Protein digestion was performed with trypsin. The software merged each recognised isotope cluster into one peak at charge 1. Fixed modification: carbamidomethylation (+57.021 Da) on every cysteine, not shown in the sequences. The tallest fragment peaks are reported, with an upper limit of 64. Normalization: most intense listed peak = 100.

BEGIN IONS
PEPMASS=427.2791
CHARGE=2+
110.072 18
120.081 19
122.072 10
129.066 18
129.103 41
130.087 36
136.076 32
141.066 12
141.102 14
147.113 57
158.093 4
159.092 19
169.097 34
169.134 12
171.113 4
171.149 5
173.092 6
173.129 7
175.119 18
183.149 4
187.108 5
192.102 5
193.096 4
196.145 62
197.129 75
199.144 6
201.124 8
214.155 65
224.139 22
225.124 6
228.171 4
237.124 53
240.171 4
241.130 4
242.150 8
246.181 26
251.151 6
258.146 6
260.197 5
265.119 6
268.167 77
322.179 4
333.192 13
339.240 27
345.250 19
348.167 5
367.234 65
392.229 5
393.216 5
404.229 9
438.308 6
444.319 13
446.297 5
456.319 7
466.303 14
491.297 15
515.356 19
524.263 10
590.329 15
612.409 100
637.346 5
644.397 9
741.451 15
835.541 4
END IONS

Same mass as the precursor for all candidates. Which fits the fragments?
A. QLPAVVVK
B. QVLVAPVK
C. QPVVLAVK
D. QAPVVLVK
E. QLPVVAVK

Option A. The counts of b and y ions that match are 7 for A, 2 for B, 2 for C, 2 for D and 5 for E.

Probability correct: 99%
Matched peaks:
* 612.409 = y6
* 268.167 = internal-PAV
* 367.234 = internal-PAVV
* 214.155 = a2
* 147.113 = y1
* 129.103 = y1-H2O
* 130.087 = y1-NH3
* 246.181 = y2
* 224.139 = b2-H2O
* 345.250 = y3
* 515.356 = y5
* 491.297 = b5-H2O
* 466.303 = internal-PAVVV
* 444.319 = y4
* 242.150 = b2
* 225.124 = b2-NH3
* 393.216 = b4-NH3
* 392.229 = b4-H2O
* 322.179 = b3-NH3
* 228.171 = y2-H2O